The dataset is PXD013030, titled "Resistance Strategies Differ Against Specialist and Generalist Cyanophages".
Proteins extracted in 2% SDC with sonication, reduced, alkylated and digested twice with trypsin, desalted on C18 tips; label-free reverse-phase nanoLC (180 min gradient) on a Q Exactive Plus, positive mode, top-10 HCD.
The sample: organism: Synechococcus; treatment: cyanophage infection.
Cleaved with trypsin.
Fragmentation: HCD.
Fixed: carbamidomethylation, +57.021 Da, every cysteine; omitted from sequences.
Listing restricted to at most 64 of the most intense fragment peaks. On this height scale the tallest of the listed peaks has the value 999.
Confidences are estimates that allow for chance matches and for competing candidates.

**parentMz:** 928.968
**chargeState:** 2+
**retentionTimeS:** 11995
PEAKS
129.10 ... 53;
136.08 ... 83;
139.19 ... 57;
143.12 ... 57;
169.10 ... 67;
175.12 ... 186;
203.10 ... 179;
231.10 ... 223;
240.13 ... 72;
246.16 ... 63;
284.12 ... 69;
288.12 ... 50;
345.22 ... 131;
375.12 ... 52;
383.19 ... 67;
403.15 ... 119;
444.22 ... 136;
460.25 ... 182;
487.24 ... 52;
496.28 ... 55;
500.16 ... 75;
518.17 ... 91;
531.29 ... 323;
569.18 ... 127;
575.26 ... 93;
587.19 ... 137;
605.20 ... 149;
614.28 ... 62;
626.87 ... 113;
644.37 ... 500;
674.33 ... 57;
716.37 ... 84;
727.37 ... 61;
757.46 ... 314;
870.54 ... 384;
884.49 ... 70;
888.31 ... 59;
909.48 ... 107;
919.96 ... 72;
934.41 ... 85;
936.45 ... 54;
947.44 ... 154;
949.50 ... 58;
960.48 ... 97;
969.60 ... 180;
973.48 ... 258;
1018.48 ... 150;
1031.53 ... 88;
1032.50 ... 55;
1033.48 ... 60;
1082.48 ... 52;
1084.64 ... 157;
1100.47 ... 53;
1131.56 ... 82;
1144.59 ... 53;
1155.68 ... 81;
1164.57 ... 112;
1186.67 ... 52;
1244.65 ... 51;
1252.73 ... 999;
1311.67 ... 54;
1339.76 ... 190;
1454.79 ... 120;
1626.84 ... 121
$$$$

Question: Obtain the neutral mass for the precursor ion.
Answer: Result 1855.921 Da; calc: (m/z − 1.00728) × 2.

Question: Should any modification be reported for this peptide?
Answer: No modification to report.

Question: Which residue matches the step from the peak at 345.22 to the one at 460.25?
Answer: The difference is 115.03, which corresponds to aspartate (D), residue mass 115.03.

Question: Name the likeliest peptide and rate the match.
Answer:
1. TEGDDSPADVLILADVAR | confident

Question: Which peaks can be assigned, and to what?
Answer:
- y12, 1252.73
- y6, 644.37
- y8, 870.54
- y5, 531.29
- y7, 757.46
- b2, 231.10
- y13, 1339.76
- y1, 175.12
- y4, 460.25
- a2, 203.10
- y10, 1084.64
- b6, 605.20
- b6-H2O, 587.19
- y3, 345.22
- y16, 1626.84
- y14, 1454.79
- b4, 403.15
- y12++, 626.87
- b5, 518.17
- y11, 1155.68
- b5-H2O, 500.16
- prec-H2O++, 919.96
- int(PAD), 284.12
- int(PA), 169.10
- int(PADV), 383.19
- y2, 246.16
- b9, 888.31
- int(PADVL), 496.28
- b11, 1100.47
- int(GDDS), 375.12
- b3, 288.12

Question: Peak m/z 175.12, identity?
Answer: The peak at m/z 175.12 is y1: the last residue (R), charge 1+.

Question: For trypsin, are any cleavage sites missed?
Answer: No.